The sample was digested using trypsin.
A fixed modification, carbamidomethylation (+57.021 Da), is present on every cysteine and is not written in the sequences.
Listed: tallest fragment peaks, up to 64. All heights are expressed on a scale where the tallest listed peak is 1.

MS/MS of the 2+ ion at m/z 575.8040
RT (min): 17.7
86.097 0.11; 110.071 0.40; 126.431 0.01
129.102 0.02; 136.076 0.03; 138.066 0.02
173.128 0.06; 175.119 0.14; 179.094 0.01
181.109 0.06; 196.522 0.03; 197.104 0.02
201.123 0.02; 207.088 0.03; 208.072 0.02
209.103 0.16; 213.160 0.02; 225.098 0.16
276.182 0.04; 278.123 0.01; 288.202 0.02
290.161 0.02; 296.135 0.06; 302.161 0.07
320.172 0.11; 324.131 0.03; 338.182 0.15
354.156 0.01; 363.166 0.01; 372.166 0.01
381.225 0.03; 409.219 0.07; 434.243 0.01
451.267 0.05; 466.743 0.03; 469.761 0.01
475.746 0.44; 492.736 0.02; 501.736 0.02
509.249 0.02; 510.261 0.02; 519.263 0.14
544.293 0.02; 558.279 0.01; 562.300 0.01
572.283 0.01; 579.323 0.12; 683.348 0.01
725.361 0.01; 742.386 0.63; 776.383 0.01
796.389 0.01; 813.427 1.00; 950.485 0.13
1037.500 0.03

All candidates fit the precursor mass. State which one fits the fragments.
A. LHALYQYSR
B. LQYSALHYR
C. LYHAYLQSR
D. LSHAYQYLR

Pick D, LSHAYQYLR. b and y ion matches: 3 for A, 5 for B, 3 for C and 13 for D.

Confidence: secure
Fragment matches: 86.097 (imm. L/I), 110.071 (imm. H), 136.076 (imm. Y), 173.128 (a2), 175.119 (y1), 181.109 (int. HA-CO), 197.104 (int. SH-CO), 201.123 (b2), 207.088 (int. SH-H2O), 209.103 (int. HA), 225.098 (int. SH), 278.123 (int. SHA-H2O), 288.202 (y2), 296.135 (int. SHA), 320.172 (b3-H2O), 338.182 (b3), 363.166 (int. AYQ), 372.166 (int. HAY), 381.225 (a4), 409.219 (b4), 434.243 (y3-NH3), 451.267 (y3), 475.746 (y7^2), 510.261 (y8-H2O^2), 519.263 (y8^2), 562.300 (y4-NH3), 572.283 (b5), 579.323 (y4), 725.361 (y5-NH3), 742.386 (y5), 796.389 (y6-NH3), 813.427 (y6), 950.485 (y7)